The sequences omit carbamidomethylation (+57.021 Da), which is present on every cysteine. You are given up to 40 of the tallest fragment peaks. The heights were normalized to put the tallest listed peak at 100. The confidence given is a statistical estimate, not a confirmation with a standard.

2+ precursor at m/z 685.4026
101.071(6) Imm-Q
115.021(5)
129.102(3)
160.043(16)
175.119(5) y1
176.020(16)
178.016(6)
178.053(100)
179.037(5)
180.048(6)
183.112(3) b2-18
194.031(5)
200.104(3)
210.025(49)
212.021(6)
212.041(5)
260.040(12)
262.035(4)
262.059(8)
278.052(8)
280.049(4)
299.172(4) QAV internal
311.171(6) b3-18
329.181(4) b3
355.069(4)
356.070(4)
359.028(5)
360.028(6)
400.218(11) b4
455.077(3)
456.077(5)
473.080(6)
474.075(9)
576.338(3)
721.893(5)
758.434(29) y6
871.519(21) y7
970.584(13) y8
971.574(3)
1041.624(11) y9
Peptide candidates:
* VTQAVLPNMLKR [90%]
Mods: none
Elemental formula: C60H108N18O16S
Calculated monoisotopic mass: 1368.7911 Da
Precursor error: -0.4 ppm
Explained intensity: 26%
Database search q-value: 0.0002
Measured neutral mass: 1368.791 Da

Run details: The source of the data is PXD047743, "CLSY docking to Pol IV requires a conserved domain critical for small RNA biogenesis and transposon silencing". In terms of species, the sample is from Arabidopsis thaliana. Sample details: material: flowers, immunoprecipitated. The protein sample was treated with trypsin for digestion. The mass spectrometer was Q Exactive.